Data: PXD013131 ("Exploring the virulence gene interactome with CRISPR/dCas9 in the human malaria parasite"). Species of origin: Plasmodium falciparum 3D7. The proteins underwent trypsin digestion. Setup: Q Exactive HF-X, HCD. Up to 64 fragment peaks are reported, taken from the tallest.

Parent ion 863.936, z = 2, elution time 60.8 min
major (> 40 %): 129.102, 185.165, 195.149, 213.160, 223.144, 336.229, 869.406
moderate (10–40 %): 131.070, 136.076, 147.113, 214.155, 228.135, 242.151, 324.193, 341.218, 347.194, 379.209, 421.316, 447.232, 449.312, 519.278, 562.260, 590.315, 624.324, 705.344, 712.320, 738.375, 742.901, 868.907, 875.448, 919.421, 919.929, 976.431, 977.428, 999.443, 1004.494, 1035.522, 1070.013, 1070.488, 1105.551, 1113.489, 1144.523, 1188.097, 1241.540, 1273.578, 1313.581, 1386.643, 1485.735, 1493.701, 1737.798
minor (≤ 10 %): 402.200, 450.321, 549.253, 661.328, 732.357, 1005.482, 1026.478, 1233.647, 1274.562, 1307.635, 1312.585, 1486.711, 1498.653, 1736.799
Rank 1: QIVLENYENSYLNK
Est. probability: 99%
Other contenders: none
Modifications: none; Elemental formula: C77H119N19O26; Calculated mass: 1725.8574 Da; Cleavages seen: 7 of 13; Protein: Nucleolar complex protein 2, putative (PF3D7_1340300, Q8IDT3); Position in protein: 834-847; Taxon: Plasmodium falciparum; Residues whose order the peaks leave open: Q1-I2, N6-E8, S10-N13
Explained peaks: 147.113 -> y1 +K, 624.324 -> y5, 738.375 -> y6 +N, 1144.523 -> y9 +NYE, 1273.578 -> y10 +E, 1386.643 -> y11 +L, 1485.735 -> y12 +V, 242.151 -> b2 +QI, 341.218 -> b3 +V, 129.102 -> y1-H2O, 324.193 -> b3-NH3, 214.155 -> a2, 136.076 -> Y immonium